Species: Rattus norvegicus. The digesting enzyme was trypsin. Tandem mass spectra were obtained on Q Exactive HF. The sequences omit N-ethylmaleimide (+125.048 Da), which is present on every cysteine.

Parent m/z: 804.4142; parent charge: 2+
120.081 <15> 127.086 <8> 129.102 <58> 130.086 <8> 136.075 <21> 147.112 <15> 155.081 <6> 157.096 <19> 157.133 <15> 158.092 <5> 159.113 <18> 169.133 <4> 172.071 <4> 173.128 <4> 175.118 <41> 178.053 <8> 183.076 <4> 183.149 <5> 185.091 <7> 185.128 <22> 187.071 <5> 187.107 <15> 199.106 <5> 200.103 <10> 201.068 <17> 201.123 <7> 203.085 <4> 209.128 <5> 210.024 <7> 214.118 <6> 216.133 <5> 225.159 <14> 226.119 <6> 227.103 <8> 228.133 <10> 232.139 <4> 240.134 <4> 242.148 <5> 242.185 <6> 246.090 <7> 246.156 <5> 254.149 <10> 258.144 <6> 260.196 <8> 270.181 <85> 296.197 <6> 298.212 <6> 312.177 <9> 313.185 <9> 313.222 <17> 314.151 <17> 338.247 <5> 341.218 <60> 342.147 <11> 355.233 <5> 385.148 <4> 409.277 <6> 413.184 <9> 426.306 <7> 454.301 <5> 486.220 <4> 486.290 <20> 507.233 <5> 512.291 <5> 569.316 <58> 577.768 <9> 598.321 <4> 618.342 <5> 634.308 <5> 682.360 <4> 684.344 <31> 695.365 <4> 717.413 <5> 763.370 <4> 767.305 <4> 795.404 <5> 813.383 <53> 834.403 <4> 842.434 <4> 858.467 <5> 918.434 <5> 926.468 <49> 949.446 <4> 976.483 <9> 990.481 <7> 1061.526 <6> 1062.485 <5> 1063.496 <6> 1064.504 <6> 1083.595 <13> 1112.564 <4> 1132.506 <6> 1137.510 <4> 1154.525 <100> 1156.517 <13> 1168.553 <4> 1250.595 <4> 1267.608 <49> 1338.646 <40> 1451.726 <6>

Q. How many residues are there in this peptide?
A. Its length is 14 residues.

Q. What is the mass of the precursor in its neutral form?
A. Mass (neutral) 1606.814 Da, computed as (m/z − 1.00728) × 2.

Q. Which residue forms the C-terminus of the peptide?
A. It is arginine (R).

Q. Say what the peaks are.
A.
* 129.10 = a2
* 157.10 = b2
* 157.13 = int. IA-CO
* 158.09 = y1-NH3
* 173.13 = int. SI-CO
* 175.12 = y1
* 185.13 = int. IA
* 201.12 = int. SI
* 240.13 = int. GSI-H2O
* 242.19 = a3
* 258.14 = int. GSI
* 270.18 = b3
* 298.21 = int. IAL
* 312.18 = y2
* 313.22 = a4
* 314.15 = int. LC-CO
* 341.22 = b4
* 342.15 = int. LC
* 413.18 = int. ALC
* 426.31 = a5
* 454.30 = b5
* 512.29 = y4
* 569.32 = y5
* 577.77 = y9^2
* 634.31 = y10^2
* 682.36 = b6
* 684.34 = y6
* 795.40 = precursor-H2O^2
* 813.38 = y7
* 926.47 = y8
* 1154.53 = y9
* 1250.60 = y10-NH3
* 1267.61 = y10
* 1338.65 = y11
* 1451.73 = y12

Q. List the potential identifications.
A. GVIALCIEDGSIHR 0.99

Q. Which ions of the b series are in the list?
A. b2, b3, b4, b5 and b6.

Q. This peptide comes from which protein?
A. Succinate dehydrogenase [ubiquinone] flavoprotein subunit, mitochondrial (Sdha, Q920L2), residues 225 to 238.

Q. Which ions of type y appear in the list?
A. y1, y2, y4, y5, y6, y7, y8, y9, y10, y11 and y12.